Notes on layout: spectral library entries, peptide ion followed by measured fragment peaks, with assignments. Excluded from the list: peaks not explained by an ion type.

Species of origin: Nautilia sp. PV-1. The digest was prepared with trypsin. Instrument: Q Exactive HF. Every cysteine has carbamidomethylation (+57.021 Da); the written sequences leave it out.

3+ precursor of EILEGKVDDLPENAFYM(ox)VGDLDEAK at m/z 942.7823
120.0807 | 349 [immonium F]
129.1020 | 314 [y1-H2O]
136.0753 | 532 [immonium Y]
199.1068 | 102 [PE-CO internal]
215.1386 | 709 [a2]
218.1492 | 114 [y2]
227.1010 | 174 [PE internal]
243.1329 | 582 [b2]
341.1448 | 407 [PEN internal]
356.2178 | 112 [b3]
412.1814 | 140 [PENA internal]
462.2183 | 103 [y4]
575.3032 | 277 [y5]
690.3247 | 115 [y6]
747.3512 | 999 [y7]
753.3773 | 331 [b14-H2O^2]
762.3792 | 522 [b14^2]
846.4174 | 601 [y8]
929.4486 | 113 [y9-CH4SO]
993.4515 | 431 [y9]
999.4951 | 150 [b9]
1092.5094 | 184 [y10-CH4SO]
1094.5651 | 125 [b10-H2O]
1112.5762 | 358 [b10]
1156.5111 | 621 [y10]
1303.5764 | 412 [y11]
Estimated confidence: 99%